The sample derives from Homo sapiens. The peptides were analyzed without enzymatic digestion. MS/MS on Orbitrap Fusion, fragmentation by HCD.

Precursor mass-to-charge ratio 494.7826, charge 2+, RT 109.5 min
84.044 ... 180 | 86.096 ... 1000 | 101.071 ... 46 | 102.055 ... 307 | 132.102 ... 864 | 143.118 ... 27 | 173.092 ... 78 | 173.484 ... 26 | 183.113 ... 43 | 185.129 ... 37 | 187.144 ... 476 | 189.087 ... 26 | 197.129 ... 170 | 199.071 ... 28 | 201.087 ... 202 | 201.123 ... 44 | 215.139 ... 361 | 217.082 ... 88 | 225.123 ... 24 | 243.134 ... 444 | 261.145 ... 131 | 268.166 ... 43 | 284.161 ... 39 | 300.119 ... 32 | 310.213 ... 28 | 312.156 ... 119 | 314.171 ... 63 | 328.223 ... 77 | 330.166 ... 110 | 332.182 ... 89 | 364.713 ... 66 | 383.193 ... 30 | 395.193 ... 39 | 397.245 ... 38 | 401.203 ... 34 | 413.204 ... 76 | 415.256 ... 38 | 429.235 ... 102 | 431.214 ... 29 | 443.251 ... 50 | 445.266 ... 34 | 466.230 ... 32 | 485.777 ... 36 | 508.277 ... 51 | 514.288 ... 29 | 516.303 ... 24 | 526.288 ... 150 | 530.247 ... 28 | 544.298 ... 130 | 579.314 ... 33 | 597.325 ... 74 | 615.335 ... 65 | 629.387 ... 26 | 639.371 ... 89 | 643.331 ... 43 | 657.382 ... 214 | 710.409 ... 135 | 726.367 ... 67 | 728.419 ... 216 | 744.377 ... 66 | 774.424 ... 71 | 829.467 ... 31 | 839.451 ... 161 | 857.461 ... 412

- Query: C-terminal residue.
  L/I, that is, leucine or isoleucine.

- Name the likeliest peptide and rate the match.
  TLLSEIAEL (99%)

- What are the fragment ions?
  84.044 -> imm(E-H2O); 86.096 -> imm(L/I); 102.055 -> imm(E); 132.102 -> y1; 173.092 -> int. AE-CO; 183.113 -> int. LS-H2O; 185.129 -> int. IA; 187.144 -> a2; 189.087 -> int. SE-CO; 197.129 -> b2-H2O; 199.071 -> int. SE-H2O; 201.087 -> int. AE; 201.123 -> int. LS; 215.139 -> b2; 217.082 -> int. SE; 243.134 -> y2-H2O; 261.145 -> y2; 310.213 -> b3-H2O; 312.156 -> int. LSE-H2O; 314.171 -> y3-H2O; 328.223 -> b3; 330.166 -> int. LSE; 332.182 -> y3; 397.245 -> b4-H2O; 401.203 -> int. SEIA; 415.256 -> b4; 443.251 -> int. LLSE; 445.266 -> y4; 485.777 -> prec-H2O(2+); 516.303 -> a5; 526.288 -> b5-H2O; 544.298 -> b5; 629.387 -> a6; 639.371 -> b6-H2O; 643.331 -> y6-H2O; 657.382 -> b6; 710.409 -> b7-H2O; 728.419 -> b7; 774.424 -> y7; 829.467 -> a8; 839.451 -> b8-H2O; 857.461 -> b8

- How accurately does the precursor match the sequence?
  The computed m/z is 494.7817; the error is therefore +1.8 ppm.

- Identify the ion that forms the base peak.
  The signal at m/z 86.096 corresponds to imm(L/I), namely the immonium ion of leucine or isoleucine.

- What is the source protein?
  Trinucleotide repeat-containing gene 18 protein (TNRC18, O15417), residues 1388 to 1396.

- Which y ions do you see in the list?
  y1, y2, y3, y4 and y7.